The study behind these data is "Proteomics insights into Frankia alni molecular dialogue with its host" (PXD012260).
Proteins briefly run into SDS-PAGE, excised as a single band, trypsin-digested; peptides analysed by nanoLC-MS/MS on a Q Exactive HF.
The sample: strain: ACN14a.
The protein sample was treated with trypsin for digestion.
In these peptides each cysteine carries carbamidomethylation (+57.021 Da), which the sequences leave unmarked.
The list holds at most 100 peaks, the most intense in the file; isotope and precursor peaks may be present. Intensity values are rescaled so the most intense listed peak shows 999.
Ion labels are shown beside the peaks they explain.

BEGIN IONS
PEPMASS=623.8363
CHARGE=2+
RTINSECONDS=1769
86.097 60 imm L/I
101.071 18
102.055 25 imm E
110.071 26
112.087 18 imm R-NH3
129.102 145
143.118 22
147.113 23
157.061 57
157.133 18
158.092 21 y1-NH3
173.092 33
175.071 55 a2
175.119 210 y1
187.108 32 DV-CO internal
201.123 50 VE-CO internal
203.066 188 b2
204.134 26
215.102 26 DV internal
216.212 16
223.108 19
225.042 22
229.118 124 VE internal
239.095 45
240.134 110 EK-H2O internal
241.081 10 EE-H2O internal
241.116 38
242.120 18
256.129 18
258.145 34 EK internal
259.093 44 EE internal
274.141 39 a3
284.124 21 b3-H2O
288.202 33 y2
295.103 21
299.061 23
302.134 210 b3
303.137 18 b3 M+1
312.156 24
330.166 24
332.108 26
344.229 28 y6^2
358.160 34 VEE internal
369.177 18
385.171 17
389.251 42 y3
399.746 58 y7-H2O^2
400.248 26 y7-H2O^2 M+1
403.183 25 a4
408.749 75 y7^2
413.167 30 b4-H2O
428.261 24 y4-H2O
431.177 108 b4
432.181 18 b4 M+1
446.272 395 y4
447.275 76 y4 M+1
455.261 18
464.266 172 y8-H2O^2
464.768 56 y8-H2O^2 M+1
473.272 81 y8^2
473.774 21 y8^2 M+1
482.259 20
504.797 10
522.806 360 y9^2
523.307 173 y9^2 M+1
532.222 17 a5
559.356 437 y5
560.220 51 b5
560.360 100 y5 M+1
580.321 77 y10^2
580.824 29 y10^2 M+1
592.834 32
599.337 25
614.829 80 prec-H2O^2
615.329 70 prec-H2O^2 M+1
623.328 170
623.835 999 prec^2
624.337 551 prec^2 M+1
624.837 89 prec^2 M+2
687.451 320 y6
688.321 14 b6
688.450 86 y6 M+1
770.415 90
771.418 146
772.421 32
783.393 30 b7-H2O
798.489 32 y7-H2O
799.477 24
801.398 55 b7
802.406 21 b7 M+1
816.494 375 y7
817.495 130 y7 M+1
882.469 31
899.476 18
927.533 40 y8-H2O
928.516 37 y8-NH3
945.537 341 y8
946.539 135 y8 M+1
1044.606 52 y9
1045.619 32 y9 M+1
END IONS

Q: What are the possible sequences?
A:
- SDVEEKLGTLR 99%

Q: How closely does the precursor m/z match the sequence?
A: Computed m/z 623.8355, giving +1.3 ppm error.

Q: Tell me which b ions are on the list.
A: b2, b3, b4, b5, b6 and b7.

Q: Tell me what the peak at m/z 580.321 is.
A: m/z 580.321 = y10^2; the last 10 residues (DVEEKLGTLR), charge 2+.